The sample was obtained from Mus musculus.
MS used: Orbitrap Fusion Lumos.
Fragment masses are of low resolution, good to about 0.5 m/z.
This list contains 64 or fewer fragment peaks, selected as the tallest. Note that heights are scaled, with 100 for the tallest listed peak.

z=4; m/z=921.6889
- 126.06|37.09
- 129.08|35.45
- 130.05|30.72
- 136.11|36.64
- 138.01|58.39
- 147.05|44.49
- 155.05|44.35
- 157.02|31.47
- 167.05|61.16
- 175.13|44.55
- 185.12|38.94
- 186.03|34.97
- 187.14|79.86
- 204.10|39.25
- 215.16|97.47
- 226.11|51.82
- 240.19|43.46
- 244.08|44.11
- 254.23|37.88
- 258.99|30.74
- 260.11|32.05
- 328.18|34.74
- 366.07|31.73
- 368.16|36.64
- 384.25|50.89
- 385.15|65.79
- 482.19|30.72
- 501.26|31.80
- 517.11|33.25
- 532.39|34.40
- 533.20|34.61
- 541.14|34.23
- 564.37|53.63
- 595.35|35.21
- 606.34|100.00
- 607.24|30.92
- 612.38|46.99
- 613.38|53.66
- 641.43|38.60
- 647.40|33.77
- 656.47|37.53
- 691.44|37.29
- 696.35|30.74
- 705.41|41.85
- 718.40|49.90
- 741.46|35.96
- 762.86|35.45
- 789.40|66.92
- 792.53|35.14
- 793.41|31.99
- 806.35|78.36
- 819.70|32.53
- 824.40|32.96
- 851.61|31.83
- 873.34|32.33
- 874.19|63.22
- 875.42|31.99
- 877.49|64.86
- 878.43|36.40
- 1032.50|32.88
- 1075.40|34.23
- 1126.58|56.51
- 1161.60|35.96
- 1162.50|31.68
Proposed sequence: no confident match
Measured neutral mass: 3682.726 Da